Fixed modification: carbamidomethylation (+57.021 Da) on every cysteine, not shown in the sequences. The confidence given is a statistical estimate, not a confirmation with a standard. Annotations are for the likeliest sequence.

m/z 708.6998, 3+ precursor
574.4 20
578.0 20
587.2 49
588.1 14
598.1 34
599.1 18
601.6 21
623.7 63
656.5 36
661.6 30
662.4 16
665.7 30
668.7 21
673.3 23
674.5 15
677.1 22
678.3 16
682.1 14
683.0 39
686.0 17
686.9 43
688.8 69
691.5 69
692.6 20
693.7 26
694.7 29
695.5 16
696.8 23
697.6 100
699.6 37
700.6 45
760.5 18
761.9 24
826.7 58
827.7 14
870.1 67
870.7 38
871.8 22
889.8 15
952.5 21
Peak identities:
ion	m/z
y5	574.4
y6	673.3
y7	760.5
y8	889.8
y11^2	587.2
y16^2	826.7
y17^2	870.1
y19^3	661.6
b10	952.5
b14^2	683.0
Candidate: AADKSGSALEPSVESVKTGIR plus a sodium ion in place of a proton (+21.982 Da), site not determined
Assignment confidence: low, 40%
Observed mass: 2123.078 Da

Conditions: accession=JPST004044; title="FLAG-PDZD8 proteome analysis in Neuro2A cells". Organism: Mus musculus. Experimental condition: strain: Neuro2A; material: cells; extract: FLAG immunoprecipitate. Proteins were proteolysed with trypsin. Instrument | LTQ Orbitrap. Fragment m/z values are accurate only to about 0.5.